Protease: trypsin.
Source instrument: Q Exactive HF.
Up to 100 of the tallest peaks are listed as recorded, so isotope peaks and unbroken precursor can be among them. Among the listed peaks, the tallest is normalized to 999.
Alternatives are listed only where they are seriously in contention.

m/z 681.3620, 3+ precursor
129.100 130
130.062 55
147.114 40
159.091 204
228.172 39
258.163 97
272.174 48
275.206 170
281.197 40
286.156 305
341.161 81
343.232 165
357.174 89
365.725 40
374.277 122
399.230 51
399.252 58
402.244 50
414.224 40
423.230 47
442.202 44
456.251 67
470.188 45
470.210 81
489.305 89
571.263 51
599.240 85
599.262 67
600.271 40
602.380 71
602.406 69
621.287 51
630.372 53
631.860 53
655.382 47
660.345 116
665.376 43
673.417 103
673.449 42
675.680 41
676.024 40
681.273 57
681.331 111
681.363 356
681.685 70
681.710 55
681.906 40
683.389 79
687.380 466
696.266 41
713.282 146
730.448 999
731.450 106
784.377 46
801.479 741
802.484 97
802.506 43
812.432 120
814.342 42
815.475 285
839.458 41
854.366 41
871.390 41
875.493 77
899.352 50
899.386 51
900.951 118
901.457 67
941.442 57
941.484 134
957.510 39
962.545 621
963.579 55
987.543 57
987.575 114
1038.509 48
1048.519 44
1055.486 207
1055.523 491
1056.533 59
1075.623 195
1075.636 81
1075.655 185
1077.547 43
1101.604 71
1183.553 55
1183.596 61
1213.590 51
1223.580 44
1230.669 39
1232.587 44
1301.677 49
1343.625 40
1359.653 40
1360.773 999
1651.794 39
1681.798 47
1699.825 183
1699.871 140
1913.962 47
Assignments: {"147.114": "y1", "275.206": "y2", "374.277": "y3", "489.305": "y4", "602.380": "y5", "673.417": "y6", "730.448": "y7", "365.725": "y7++", "801.479": "y8", "987.575": "y9", "1101.604": "y10", "1230.669": "y11", "1699.825": "y15", "900.951": "y16++", "1913.962": "y17", "957.510": "y17++", "343.232": "b3", "683.389": "b6", "812.432": "b7", "941.484": "b8", "1055.523": "b9", "665.376": "b6-H2O", "1038.509": "b9-NH3", "1223.580": "b10-H2O", "1651.794": "b15-NH3", "675.680": "precursor-NH3+++", "681.363": "precursor+++", "341.161": "int. PGW", "159.091": "immonium W", "731.450": "y7 M+1", "802.484": "y8 M+1", "901.457": "y16++ M+1", "1056.533": "b9 M+1"}
Possible peptides:
1. KITPGWEENWAGALDVKK (confidence 99%)
PTMs: none | Elemental formula: C94H144N24O27 | Calculated mass: 2041.0633 Da | Precursor mass error: +0.4 ppm | Explained intensity: 43% | Cleavages seen: 15 of 17 | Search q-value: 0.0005